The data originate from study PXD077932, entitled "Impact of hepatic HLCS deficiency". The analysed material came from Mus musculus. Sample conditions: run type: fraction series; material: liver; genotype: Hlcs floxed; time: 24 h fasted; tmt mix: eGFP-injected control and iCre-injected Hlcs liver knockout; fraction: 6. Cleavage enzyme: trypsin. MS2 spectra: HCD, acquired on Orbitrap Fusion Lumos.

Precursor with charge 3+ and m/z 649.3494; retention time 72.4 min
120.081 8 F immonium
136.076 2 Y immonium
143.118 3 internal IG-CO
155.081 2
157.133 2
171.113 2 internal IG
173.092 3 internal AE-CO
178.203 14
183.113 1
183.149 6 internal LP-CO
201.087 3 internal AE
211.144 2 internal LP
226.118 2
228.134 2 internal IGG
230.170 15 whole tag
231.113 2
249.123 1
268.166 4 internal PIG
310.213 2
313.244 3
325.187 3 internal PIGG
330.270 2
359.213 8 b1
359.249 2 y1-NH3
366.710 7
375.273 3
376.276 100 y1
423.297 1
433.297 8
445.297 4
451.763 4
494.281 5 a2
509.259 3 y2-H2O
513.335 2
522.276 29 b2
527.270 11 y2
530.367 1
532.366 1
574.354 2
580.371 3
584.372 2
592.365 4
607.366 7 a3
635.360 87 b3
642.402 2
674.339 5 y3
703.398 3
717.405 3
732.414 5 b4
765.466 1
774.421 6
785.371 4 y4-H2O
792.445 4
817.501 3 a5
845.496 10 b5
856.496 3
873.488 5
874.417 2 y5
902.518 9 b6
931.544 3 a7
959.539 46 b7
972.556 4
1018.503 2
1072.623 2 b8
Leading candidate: [TMT6plex]-EYLPIGGLAEFC[Trioxidation]K[TMT6plex] (90%)
PTMs: a TMT 6/10/11-plex tag on the N-terminus, trioxidation on C12 and a TMT 6/10/11-plex tag on K13; Explained intensity: 79%; Species: Mus musculus; Measured neutral mass: 1945.026 Da